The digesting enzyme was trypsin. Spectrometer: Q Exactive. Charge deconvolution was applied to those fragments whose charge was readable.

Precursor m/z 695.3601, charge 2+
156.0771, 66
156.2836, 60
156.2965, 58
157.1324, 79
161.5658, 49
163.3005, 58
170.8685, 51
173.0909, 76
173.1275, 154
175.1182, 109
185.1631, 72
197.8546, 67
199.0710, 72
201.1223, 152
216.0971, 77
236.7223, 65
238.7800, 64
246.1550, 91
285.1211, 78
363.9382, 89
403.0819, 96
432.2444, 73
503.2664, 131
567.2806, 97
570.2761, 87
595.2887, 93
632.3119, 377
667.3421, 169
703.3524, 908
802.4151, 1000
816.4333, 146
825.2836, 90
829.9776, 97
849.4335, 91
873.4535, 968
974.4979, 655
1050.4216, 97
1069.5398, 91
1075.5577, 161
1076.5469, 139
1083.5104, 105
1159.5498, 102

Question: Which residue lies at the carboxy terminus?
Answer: R (arginine).

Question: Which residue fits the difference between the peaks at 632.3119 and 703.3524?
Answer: The spacing of 71.0405 matches alanine (A), whose residue mass is 71.0371.

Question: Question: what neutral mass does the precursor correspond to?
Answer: Result 1388.706 Da; calc: (m/z − 1.00728) × 2.

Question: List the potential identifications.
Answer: LSNTTAVAEAWAR (prob. 99%)

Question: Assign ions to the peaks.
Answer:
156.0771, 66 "?"
156.2836, 60 "?"
156.2965, 58 "?"
157.1324, 79 "?"
161.5658, 49 "?"
163.3005, 58 "?"
170.8685, 51 "?"
173.0909, 76 "int. TA"
173.1275, 154 "a2"
175.1182, 109 "y1"
185.1631, 72 "?"
197.8546, 67 "?"
199.0710, 72 "?"
201.1223, 152 "b2"
216.0971, 77 "int. NT"
236.7223, 65 "?"
238.7800, 64 "?"
246.1550, 91 "y2"
285.1211, 78 "?"
363.9382, 89 "?"
403.0819, 96 "?"
432.2444, 73 "?"
503.2664, 131 "y4"
567.2806, 97 "?"
570.2761, 87 "?"
595.2887, 93 "?"
632.3119, 377 "y5"
667.3421, 169 "?"
703.3524, 908 "y6"
802.4151, 1000 "y7"
816.4333, 146 "?"
825.2836, 90 "?"
829.9776, 97 "?"
849.4335, 91 "?"
873.4535, 968 "y8"
974.4979, 655 "y9"
1050.4216, 97 "?"
1069.5398, 91 "?"
1075.5577, 161 "y10"
1076.5469, 139 "?"
1083.5104, 105 "?"
1159.5498, 102 "?"

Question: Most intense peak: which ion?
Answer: You are looking at y7 at m/z 802.4151, which corresponds to the last 7 residues (VAEAWAR), charge 1+.

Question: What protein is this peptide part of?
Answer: Tubulin alpha-1C chain (TUBA1C, Q9BQE3), residues 378 to 390.

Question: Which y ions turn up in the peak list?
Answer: y1, y2, y4, y5, y6, y7, y8, y9 and y10.

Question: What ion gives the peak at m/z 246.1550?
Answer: What appears at m/z 246.1550 is y2, namely the last 2 residues (AR), charge 1+.